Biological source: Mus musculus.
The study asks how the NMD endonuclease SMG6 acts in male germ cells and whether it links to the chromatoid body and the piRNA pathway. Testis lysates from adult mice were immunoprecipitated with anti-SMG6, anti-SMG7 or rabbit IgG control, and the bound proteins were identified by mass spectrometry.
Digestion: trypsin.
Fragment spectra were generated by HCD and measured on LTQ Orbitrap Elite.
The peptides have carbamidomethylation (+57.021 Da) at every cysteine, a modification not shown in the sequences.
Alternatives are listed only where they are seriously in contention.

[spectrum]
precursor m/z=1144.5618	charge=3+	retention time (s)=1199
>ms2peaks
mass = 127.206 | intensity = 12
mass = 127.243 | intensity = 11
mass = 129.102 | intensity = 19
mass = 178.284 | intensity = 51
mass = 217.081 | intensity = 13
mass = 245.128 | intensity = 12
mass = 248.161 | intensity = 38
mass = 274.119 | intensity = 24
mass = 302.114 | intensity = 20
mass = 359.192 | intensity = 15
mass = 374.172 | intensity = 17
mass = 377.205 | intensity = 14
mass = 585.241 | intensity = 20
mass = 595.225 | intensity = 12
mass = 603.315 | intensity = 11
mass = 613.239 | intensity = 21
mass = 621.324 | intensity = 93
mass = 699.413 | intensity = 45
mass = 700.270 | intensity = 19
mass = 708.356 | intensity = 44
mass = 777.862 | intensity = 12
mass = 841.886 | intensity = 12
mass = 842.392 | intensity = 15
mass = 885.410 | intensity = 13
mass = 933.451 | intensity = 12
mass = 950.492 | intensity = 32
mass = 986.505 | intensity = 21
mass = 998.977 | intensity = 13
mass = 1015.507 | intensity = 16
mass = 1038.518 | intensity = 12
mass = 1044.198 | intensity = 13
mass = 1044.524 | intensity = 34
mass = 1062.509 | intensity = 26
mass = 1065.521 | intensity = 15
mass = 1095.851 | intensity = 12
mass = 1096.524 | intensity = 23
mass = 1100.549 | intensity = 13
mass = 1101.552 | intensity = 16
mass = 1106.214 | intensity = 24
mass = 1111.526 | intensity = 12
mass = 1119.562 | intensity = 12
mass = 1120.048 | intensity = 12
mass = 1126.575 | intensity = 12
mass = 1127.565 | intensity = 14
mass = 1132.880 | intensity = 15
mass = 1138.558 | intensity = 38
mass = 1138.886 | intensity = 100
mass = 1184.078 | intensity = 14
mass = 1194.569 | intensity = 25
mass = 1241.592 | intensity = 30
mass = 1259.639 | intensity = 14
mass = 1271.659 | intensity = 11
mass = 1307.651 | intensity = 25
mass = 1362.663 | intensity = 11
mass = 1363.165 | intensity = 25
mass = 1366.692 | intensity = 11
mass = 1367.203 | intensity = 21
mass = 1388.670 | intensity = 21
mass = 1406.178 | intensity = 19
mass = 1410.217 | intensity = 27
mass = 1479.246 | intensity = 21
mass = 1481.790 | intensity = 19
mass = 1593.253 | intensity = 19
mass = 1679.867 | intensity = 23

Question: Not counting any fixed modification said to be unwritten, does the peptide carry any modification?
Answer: The answer is no.

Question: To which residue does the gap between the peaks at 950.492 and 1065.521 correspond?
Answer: The spacing comes out at 115.029. That corresponds to aspartate (D), residue mass 115.027.

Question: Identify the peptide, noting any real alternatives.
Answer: DWSSHSTICRPVQQSLNKLEDNKSPFETK
Probability correct: 99%
Alternatives: none in contention

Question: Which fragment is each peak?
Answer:
129.102,y1-H2O
245.128,internal PF
248.161,y2
274.119,a2
302.114,b2
359.192,y3-H2O
374.172,internal PFE
377.205,y3
585.241,a5
595.225,b5-H2O
603.315,y5-H2O
613.239,b5
621.324,y5
700.270,b6
708.356,y6
777.862,b13++
841.886,b14++
842.392,b14++ isotope
885.410,b15++
950.492,y8
998.977,b17++
1044.198,y27+++
1044.524,y18-NH3++
1065.521,y9
1106.214,y28+++
1119.562,b19++
1138.558,precursor-H2O+++
1138.886,precursor-NH3+++
1184.078,b20++
1194.569,y10
1241.592,b21++
1259.639,y21++
1307.651,y11
1362.663,b23++
1363.165,b23++ isotope
1366.692,y23++
1367.203,y23++ isotope
1406.178,b24++
1410.217,y24++